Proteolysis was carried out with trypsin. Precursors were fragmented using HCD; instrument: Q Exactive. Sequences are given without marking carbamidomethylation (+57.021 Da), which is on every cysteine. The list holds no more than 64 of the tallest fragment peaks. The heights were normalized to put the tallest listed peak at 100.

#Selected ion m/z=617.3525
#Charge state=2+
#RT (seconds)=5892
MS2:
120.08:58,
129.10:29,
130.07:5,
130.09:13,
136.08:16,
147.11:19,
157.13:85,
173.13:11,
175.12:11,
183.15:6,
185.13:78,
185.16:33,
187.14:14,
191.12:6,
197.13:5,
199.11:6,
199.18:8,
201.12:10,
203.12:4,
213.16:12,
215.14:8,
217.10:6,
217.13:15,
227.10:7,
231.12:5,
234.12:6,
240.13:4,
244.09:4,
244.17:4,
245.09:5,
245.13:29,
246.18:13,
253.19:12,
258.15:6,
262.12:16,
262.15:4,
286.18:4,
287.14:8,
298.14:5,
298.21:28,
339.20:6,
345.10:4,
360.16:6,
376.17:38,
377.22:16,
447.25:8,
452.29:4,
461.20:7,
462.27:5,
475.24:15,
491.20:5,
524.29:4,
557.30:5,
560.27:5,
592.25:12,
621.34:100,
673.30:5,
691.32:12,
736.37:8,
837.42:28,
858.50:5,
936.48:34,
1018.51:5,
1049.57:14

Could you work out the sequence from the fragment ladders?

The 2+ precursor at m/z 617.3525 corresponds to a neutral mass of 1232.690 Da.

y-ion series, C-terminus onward, starting at 19.018 (water plus a proton):
y1 147.11: +128.09 = K
y2 246.18: +99.07 = V
y3 377.22: +131.04 = M
y4 524.29: +147.07 = F
y5 621.34: +97.05 = P
y6 736.37: +115.03 = D
y7 837.42: +101.05 = T
y8 936.48: +99.06 = V
y9 1049.57: +113.09 = L/I
From the last y ion up to MH+: 184.13 = possibly A + L/I (order not shown)

b series (read from the N-terminus; start 1.007, a proton):
b2 185.13: +184.12 = possibly A + L/I (order not shown)
b3 298.21: +113.08 = L/I

The steps fix <gap 184.12>LVTDPFMVK, where a mass stands for residues that they leave open. L is written for L/I.

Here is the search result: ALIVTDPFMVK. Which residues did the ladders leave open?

AL accounts for the 184.12 gap (calc. 184.121).
Calculated mass 1232.684 Da; observed 1232.690 Da.

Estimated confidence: 99%
Fragment matches:
imm. F 120.08
y1-H2O 129.10
y1-NH3 130.09
y1 147.11
a2 157.13
int. VT-CO 173.13
b2 185.13
int. IV-CO 185.16
int. VT 201.12
int. MV-CO 203.12
int. IV 213.16
int. PF-CO 217.13
int. MV 231.12
int. PF 245.13
y2 246.18
b3 298.21
int. DPF 360.16
int. PFM 376.17
y3 377.22
int. TDPF 461.20
int. PFMV 475.24
int. DPFM 491.20
y4 524.29
y5 621.34
y6 736.37
y7 837.42
y8 936.48
y9 1049.57